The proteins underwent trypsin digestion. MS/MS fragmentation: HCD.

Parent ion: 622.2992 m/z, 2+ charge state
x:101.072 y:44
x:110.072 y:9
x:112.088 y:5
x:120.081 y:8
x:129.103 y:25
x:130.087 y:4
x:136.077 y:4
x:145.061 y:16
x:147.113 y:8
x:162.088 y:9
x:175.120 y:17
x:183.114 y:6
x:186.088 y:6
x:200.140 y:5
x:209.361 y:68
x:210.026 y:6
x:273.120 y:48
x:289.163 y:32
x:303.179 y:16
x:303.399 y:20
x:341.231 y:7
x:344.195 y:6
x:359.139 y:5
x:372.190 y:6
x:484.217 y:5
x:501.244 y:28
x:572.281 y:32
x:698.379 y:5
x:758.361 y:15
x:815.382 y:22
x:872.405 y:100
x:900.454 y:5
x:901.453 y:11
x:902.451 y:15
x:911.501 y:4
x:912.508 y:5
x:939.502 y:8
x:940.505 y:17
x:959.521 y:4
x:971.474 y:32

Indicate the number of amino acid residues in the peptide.
Number of residues: 12.

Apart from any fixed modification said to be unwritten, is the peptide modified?
Modifications to report: none.

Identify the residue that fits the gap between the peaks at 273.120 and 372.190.
The peaks are 99.070 apart, matching valine (V) with residue mass 99.068.

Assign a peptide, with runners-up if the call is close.
1. SGQVGGWAPDNR (99%)

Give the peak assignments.
175.12	y1
289.16	y2
501.24	y4
572.28	y5
758.36	y6
815.38	y7
872.41	y8
971.47	y9
145.06	b2
273.12	b3
372.19	b4
484.22	y4-NH3
344.20	a4
186.09	internal GQ
101.07	imm. Q
112.09	imm. R-NH3

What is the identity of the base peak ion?
That's y8 at m/z 872.405, in other words the last 8 residues (GGWAPDNR), charge 1+.

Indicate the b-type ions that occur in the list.
b2, b3 and b4.